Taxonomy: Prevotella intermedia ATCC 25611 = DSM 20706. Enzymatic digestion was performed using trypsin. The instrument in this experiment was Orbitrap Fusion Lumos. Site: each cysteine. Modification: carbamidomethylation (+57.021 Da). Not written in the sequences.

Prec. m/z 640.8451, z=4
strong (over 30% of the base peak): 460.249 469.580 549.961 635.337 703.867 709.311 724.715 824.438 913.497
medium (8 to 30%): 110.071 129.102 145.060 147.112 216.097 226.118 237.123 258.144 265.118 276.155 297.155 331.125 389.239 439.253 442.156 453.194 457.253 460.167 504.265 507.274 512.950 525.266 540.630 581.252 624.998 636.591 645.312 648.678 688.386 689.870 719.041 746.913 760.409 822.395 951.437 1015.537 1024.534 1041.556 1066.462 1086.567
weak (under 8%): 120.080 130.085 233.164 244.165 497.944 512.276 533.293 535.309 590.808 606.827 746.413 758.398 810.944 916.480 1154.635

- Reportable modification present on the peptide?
  None to report.

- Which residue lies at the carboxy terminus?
  Lysine, i.e. K.

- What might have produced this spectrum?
  RRPAAPIDTSFGHLQPQALDIEK
Conf.: very strong, 99%

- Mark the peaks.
  * 110.071 = imm H
* 120.080 = imm F
* 129.102 = y1-H2O
* 130.085 = y1-NH3
* 147.112 = y1
* 226.118 = int(QP)
* 258.144 = y2-H2O
* 276.155 = y2
* 297.155 = int(PQA)
* 389.239 = y3
* 439.253 = b8^2
* 457.253 = y8^2
* 469.580 = b13^3
* 504.265 = y4
* 507.274 = b14^3
* 512.276 = y9-H2O^2
* 525.266 = int(PQALD)
* 533.293 = b10^2
* 535.309 = b5-NH3
* 549.961 = b15^3
* 606.827 = b11^2
* 624.998 = b17^3
* 635.337 = b12^2
* 636.591 = precursor-NH3^4
* 648.678 = b18^3
* 688.386 = y6
* 703.867 = b13^2
* 724.715 = b20^3
* 760.409 = b14^2
* 824.438 = b15^2
* 913.497 = y8
* 1024.534 = y9-NH3
* 1041.556 = y9
* 1086.567 = b20^2
* 1154.635 = y10
Looks chimeric with: SGADEIQQM[Oxidation]MR (2+, m/z 641.28): b2 145.060, b3 216.097, b4 331.125, y3 453.194, b5 460.167, y4 581.252, y5 709.311, y6 822.395, y7 951.437, y8 1066.462